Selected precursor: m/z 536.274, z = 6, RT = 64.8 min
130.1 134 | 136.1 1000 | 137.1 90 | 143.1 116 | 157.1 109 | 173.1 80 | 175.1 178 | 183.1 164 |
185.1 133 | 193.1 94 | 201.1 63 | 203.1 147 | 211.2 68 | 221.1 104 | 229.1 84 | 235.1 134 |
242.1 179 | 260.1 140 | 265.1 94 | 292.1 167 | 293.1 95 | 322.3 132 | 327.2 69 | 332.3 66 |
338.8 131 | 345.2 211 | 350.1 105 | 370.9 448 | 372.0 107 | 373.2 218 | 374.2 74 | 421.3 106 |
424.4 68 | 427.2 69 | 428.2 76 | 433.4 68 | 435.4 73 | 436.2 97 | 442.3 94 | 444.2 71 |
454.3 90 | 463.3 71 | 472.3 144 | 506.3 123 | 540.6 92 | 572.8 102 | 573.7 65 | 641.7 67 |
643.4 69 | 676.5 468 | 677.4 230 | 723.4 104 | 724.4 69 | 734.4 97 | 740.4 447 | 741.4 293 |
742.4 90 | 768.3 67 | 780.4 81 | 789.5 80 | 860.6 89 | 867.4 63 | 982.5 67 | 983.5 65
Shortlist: {"TTGIVLDSGDGVTHNVPIYEGYALPHAIM[+15.9949]R": "highly likely"}
Mods: oxidation on M29
Elemental formula: C142H222N38O45S
Monoisotopic mass: 3211.5972 Da
Cleavages seen: 12 of 29
Neutral mass: 3211.600 Da
Annotated peaks:
136.1: Imm-Y
370.9: y6++
740.4: y6+
373.2: b4+
345.2: a4+
242.1: b3-H2O+
175.1: y1+
203.1: b2+
472.3: b5+
260.1: b3+
185.1: b2-H2O+
322.3: y2+ or y5++
506.3: y4+
157.1: y1-H2O+
723.4: y6-NH3+
572.8: y10++
734.4: b15++
454.3: b5-H2O+
374.2: b4+ iso1
435.4: y3+
643.4: y5+
427.2: y7++

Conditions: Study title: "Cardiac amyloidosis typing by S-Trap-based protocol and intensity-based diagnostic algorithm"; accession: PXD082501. Sample source (organism): Homo sapiens. The sample: material: endomyocardial biopsy, amyloid-rich microdissected area; clinical group: cardiac amyloidosis; extract: S-Trap tryptic digest. For digestion, trypsin was used. Precursors were fragmented using HCD; instrument: Orbitrap Fusion. Fragment m/z values are accurate only to about 0.5.